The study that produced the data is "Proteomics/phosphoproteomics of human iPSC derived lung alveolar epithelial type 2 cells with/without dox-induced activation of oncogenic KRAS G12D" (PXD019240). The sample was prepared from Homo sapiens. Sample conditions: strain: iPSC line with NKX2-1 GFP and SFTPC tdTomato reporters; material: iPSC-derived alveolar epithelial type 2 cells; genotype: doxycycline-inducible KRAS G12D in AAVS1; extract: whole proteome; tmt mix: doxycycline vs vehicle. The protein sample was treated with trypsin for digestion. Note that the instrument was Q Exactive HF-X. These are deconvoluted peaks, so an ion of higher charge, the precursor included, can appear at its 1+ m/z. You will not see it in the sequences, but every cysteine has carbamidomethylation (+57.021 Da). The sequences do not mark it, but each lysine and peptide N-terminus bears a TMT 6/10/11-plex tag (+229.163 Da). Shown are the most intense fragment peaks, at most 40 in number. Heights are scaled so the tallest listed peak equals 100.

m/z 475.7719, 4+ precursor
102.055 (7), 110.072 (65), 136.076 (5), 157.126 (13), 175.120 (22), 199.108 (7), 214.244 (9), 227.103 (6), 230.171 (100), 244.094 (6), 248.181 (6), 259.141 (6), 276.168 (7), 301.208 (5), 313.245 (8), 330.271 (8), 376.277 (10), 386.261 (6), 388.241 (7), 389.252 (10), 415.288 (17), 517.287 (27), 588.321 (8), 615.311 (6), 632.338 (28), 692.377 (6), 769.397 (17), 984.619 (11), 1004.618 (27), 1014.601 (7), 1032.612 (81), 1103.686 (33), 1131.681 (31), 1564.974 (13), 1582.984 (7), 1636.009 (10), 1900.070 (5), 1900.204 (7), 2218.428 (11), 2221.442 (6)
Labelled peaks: y1+ +R 175.120 | y2+ +T 276.168 | y3+ +I 389.252 | y5+ +NE 632.338 | y6+ +H 769.397 | b1+ +A 301.208 | b2+ +S 388.241 | b3+ +E 517.287 | b4+ +A 588.321 | b6+ +SK 1032.612 | b7+ +V 1131.681 | y2-NH3+ 259.141 | y5-NH3+ 615.311 | b6-H2O+ 1014.601 | a6+ 1004.618 | a7+ 1103.686 | prec+ 1900.070 | NE internal 244.094 | immonium E 102.055 | immonium H 110.072 | whole tag 230.171
Interpretation: ASEASKVHNEITR (prob. 99%)
Elemental formula: C75[13C]8H140N22[15N]2O26; Calculated mass: 1899.0580 Da; Precursor error: +0.3 ppm; Intensity explained: 75%; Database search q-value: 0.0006; Organism: Homo sapiens; Stretches of unproven order: S5-K6, N9-E10